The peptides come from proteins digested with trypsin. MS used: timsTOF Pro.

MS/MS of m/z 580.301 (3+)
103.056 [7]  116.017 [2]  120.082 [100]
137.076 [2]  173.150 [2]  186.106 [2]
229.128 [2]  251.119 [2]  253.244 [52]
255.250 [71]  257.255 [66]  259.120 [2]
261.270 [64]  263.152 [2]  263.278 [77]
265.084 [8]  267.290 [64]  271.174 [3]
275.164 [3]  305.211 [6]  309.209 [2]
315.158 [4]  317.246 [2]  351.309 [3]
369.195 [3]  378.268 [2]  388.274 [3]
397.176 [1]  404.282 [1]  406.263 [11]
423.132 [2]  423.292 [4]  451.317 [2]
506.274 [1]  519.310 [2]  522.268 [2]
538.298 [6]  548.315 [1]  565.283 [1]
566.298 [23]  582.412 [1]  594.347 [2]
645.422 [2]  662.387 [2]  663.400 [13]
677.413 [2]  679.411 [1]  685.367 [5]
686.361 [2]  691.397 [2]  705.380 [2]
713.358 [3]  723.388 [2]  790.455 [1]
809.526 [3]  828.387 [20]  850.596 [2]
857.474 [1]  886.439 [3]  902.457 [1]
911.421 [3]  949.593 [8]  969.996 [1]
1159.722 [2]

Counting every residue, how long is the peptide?
It has 9 residues.

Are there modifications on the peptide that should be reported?
Yes, list a TMTpro tag on the N-terminus, carbamidomethylation on C2 and a TMTpro tag on K9.

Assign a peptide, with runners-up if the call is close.
(+304.21)-TC(+57.02)FDTFPDK(+304.21)
Conf.: fairly confident, 95%

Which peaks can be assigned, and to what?
120.082 (imm F); 275.164 (y2-NH3²⁺); 378.268 (a1); 406.263 (b1); 423.132 (int(C(+57.02)FD)); 451.317 (y1); 538.298 (a2); 566.298 (b2); 663.400 (y3); 685.367 (a3); 713.358 (b3); 828.387 (b4); 911.421 (b5-H2O)

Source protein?
Alpha-1,4 glucan phosphorylase (Pygb, A0A3L7HE11), residues 325 to 333; the same sequence is also encoded elsewhere (other genes: 1).

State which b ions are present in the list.
b1, b2, b3 and b4.

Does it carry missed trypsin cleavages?
None present.

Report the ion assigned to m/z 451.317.
The peak at m/z 451.317 is y1: the last residue (K), charge 1+.